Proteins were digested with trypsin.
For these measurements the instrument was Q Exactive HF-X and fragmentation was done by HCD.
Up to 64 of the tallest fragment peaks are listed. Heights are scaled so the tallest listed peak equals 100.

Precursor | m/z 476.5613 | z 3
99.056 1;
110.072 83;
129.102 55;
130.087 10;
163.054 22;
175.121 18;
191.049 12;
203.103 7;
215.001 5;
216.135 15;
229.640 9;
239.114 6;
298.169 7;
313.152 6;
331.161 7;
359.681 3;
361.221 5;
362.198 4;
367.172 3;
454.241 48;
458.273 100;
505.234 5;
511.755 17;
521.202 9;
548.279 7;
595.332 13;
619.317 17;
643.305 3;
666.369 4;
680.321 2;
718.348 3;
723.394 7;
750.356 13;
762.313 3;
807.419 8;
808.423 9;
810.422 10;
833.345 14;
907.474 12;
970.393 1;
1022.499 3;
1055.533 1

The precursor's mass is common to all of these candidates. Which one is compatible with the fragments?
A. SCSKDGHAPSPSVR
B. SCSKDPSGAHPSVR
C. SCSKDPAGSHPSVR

Candidate B. Matched b and y ions per candidate: 12 for A, 19 for B and 16 for C.

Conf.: confident
Fragment matches:
175.121  y1
361.221  y3
458.273  y4
229.640  y4^2
595.332  y5
298.169  y5^2
666.369  y6
723.394  y7
362.198  y7^2
810.422  y8
907.474  y9
454.241  y9^2
1022.499  y10
511.755  y10^2
619.317  y12^2
191.049  b2
521.202  b5
762.313  b8
833.345  b9
163.054  a2
216.135  internal-SK
313.152  internal-PSGA
331.161  internal-SKD
110.072  imm(H)